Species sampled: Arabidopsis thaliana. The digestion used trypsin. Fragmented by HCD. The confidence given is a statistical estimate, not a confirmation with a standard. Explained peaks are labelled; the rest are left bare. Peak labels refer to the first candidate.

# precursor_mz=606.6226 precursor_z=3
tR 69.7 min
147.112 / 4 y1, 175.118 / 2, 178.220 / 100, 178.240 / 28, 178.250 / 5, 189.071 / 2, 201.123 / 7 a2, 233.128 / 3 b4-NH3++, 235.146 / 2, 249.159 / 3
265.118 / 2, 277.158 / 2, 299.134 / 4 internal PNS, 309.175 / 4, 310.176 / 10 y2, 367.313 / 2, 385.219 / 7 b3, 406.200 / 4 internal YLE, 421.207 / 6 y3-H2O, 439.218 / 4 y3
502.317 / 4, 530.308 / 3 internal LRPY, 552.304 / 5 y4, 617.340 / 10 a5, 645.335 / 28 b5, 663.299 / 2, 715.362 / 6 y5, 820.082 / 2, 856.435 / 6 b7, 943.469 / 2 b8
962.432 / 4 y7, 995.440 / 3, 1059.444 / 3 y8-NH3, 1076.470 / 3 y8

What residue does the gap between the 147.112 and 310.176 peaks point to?
It works out to 163.064, which fits tyrosine (Y) (residue mass 163.063).

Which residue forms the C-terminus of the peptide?
Lysine, i.e. K.

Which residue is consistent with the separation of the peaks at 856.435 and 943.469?
Taking the difference yields 87.034, in agreement with serine (S), residue mass 87.032.

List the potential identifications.
1. DLRPYPNSC[Carbamidomethyl]YLEYK, probability 99%

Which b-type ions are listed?
b3, b5, b7 and b8.

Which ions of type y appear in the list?
y1, y2, y3, y4, y5, y7 and y8.